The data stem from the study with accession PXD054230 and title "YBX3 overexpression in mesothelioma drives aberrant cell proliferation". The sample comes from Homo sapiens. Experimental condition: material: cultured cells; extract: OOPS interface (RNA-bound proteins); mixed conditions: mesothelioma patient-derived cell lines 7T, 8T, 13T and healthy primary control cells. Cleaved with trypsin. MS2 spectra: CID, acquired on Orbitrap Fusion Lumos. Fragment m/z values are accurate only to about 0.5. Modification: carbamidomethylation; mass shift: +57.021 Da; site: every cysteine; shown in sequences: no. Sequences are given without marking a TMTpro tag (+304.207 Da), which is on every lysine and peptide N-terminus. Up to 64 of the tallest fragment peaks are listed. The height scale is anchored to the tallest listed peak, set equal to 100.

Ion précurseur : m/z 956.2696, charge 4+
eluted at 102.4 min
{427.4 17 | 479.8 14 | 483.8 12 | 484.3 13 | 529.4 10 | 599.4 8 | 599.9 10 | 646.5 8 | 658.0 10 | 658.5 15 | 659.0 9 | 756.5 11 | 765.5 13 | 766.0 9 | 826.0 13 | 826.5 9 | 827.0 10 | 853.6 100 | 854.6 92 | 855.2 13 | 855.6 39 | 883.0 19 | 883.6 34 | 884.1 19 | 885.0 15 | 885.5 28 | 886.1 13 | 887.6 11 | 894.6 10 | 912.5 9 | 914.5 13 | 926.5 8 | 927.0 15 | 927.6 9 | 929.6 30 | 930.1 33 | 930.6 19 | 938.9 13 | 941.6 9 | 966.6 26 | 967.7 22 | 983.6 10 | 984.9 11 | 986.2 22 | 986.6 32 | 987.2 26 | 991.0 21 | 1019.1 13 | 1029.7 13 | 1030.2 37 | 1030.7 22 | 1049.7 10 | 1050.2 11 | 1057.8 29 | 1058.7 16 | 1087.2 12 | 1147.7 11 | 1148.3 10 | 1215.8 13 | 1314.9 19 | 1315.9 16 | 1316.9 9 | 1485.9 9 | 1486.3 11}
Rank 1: AQAALQAVSAVQSGSLALSGGPSNEGTVLPGQSPVLR (very likely, 90%)
Molecular formula: C158[13C]7H278N46[15N]2O55
Calculated monoisotopic mass: 3821.0608 Da
Precursor error: -3.0 ppm
Share of listed intensity explained: 31%
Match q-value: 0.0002
From protein: Polypyrimidine tract-binding protein 3 (PTBP3, O95758)
Location: 147-183
Neutral mass: 3821.049 Da
Fragment annotation:
y8^2 427.4
y4 484.3
b4 646.5
y7 756.5
y16^2 826.0
y8 853.6
y18^2 883.0
b6 887.6
y19^2 926.5
b7-NH3 941.6
y9 966.6
b18^2 986.2
b19^2 or a8 1029.7
b8 1057.8
b8+i 1058.7
b10 1215.8
b11 1314.9
b11+i 1315.9